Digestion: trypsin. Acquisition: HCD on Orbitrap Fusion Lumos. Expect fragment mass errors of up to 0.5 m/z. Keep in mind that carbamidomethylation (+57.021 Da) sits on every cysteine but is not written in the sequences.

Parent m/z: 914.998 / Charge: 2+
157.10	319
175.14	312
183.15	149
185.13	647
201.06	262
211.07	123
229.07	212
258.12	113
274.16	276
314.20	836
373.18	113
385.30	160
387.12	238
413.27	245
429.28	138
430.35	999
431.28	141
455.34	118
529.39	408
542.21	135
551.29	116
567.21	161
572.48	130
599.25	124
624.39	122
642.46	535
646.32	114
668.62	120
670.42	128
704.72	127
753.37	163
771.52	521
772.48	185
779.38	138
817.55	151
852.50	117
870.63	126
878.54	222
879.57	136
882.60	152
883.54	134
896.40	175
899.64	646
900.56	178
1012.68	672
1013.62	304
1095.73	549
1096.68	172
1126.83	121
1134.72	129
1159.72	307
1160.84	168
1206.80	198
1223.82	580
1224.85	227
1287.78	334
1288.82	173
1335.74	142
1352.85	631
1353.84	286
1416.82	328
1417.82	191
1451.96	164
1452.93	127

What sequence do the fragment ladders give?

The 2+ precursor ion, m/z 914.998, has neutral mass 1827.981 Da.

y series read C-terminus first; origin at water plus a proton (19.018):
y1 175.14: +156.12 = R
y2 274.16: +99.02 = V
y3 373.18: +99.02 = V
y4 430.35: +57.17 = G
y5 529.39: +99.04 = V
y6 642.46: +113.07 = L/I
y7 771.52: +129.06 = E
y8 899.64: +128.12 = K/Q
y9 1012.68: +113.04 = L/I
y10 1159.72: +147.04 = tentatively F, or M(+15.99)
y11 1287.78: +128.06 = K/Q
y12 1416.82: +129.04 = E
From the final y ion to the whole peptide (MH+): 412.17 = unidentified residues

b ladder (N-terminus first), start = proton (1.007):
b2 185.13: +184.12 = a gap that may be A + L/I, or P + S (this step gives no order)
b3 314.20: +129.07 = E
b4 413.27: +99.07 = V
b5 542.21: +128.94 = E
b6 670.42: +128.21 = K/Q
b7 817.55: +147.13 = tentatively F, or M(+15.99)

Reading, N- to C-terminus: <gap 184.12>EVE(K/Q)<gap 147.13>L(K/Q)ELVGVVR (unresolved stretches are given as masses). L stands for leucine or isoleucine, which have the same mass.

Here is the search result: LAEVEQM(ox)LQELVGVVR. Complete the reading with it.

LA accounts for the 184.12 gap (calc. 184.121).
M(ox) accounts for the 147.13 gap (calc. 147.035).
Peptide mass: 1827.976 Da (calculated).

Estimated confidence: firm
Matched peaks:
430.35	y4
314.20	b3
1012.68	y9
185.13	b2
899.64	y8
642.46	y6
771.52	y7
529.39	y5
1287.78	y11
1416.82	y12
157.10	a2
175.14	y1
1159.72	y10
1013.62	y9 M+1
274.16	y2
413.27	b4
1417.82	y12 M+1
772.48	y7 M+1
900.56	y8 M+1
1288.82	y11 M+1
1160.84	y10 M+1
385.30	a4
882.60	y8-NH3
817.55	b7
431.28	y4 M+1
542.21	b5
670.42	b6
624.39	y6-H2O
373.18	y3